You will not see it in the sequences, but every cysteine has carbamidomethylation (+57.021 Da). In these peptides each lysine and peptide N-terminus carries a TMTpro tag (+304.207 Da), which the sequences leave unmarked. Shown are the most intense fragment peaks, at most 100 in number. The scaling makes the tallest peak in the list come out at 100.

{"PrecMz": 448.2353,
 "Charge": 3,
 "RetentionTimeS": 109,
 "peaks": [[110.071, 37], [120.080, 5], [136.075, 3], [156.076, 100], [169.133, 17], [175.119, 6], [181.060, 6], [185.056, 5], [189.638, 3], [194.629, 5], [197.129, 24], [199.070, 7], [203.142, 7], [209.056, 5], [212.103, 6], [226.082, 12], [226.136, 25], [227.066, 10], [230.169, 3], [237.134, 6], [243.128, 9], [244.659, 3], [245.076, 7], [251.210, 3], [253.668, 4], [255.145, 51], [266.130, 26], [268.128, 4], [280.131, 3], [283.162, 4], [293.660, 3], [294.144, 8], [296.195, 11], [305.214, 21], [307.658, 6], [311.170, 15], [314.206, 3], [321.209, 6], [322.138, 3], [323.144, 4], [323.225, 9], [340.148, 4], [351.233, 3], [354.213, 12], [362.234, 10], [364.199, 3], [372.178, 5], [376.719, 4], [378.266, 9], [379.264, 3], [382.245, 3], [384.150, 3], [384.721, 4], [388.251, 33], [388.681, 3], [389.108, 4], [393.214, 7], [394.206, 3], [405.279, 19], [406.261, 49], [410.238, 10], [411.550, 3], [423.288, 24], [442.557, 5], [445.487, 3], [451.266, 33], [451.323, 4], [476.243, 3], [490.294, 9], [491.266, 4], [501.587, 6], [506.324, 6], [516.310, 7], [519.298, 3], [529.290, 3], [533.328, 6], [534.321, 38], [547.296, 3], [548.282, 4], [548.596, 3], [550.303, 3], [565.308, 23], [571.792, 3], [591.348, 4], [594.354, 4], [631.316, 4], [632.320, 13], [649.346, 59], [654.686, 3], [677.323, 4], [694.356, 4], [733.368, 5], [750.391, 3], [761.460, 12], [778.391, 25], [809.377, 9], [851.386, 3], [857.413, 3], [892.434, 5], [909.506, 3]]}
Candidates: {"TQDENPVVH": "very high"}
Modifications: only the fixed ones | Chemical formula: C51[13C]7H92N14[15N]2O20 | Calculated mass: 1341.6849 Da | Mass error: -0.6 ppm | Cleavages seen: 8 of 8 | Protein match: Myelin basic protein (MBP, P02686) | Taxon: Homo sapiens | Cleavage: one end was not made by the enzyme
Peak assignments: 110.071 -> immonium H | 156.076 -> y1 | 169.133 -> internal PV-CO | 197.129 -> internal PV | 212.103 -> internal NP | 226.136 -> y4^2+ | 227.066 -> internal DE-H2O | 237.134 -> y2-H2O | 245.076 -> internal DE | 255.145 -> y2 | 296.195 -> internal PVV | 305.214 -> intact tag | 311.170 -> internal NPV | 354.213 -> y3 | 378.266 -> a1 | 406.261 -> b1 | 410.238 -> internal NPVV | 442.557 -> parent-NH3^3+ | 451.266 -> y4 | 506.324 -> a2 | 516.310 -> b2-H2O | 534.321 -> b2 | 548.282 -> y5-NH3 | 565.308 -> y5 | 632.320 -> b3-NH3 | 649.346 -> b3 | 677.323 -> y6-NH3 | 694.356 -> y6 | 750.391 -> a4 | 778.391 -> b4 | 809.377 -> y7 | 892.434 -> b5

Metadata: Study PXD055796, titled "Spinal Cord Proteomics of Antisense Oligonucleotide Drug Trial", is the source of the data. organism=Homo sapiens. Sample conditions: run type: fraction series; material: spinal cord tissue; extract: high-pH reversed-phase peptide fraction; fraction: 23. Proteolysis: trypsin. Setup: Orbitrap Astral, HCD.